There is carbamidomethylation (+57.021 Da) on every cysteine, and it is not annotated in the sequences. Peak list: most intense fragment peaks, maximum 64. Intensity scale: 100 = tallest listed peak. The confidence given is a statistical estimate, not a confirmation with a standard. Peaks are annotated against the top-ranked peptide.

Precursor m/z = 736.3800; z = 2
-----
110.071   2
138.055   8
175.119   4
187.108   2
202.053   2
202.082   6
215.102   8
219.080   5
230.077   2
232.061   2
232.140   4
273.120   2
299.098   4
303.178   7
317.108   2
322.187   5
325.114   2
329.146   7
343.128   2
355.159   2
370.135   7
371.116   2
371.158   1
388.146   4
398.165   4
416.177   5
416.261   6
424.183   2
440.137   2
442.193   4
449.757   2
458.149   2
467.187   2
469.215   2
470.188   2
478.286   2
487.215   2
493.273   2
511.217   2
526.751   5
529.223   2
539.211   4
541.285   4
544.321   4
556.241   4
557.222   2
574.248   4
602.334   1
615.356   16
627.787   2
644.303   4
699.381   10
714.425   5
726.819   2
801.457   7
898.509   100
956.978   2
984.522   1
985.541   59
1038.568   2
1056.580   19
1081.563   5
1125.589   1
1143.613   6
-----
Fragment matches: 175.119 is y(1), 232.140 is y(2), 303.178 is y(3), 416.261 is y(4), 544.321 is y(5), 615.356 is y(6), 714.425 is y(7), 801.457 is y(8), 898.509 is y(9), 449.757 is y(9)++, 985.541 is y(10), 493.273 is y(10)++, 1056.580 is y(11), 1143.613 is y(12), 215.102 is b(2), 329.146 is b(3), 416.177 is b(4), 487.215 is b(5), 574.248 is b(6), 1038.568 is y(11)-H2O, 398.165 is b(4)-H2O, 470.188 is b(5)-NH3, 556.241 is b(6)-H2O, 557.222 is b(6)-NH3, 187.108 is a(2), 202.082 is NS internal, 230.077 is DN internal, 273.120 is NSA internal, 299.098 is DNS-H2O internal, 317.108 is DNS internal, 388.146 is DNSA internal
Ranking:
1. VDNSASPSVAQLAGR, probability 0.99
Error: +1.9 ppm
Protein: CapZ-interacting protein (RCSD1, Q6JBY9)
Protein positions: 12-26
Species: Homo sapiens
Observed mass: 1470.745 Da
Order not fixed by the main ion series: V1-D2

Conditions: The sample originates from Homo sapiens. Fragmentation used: HCD.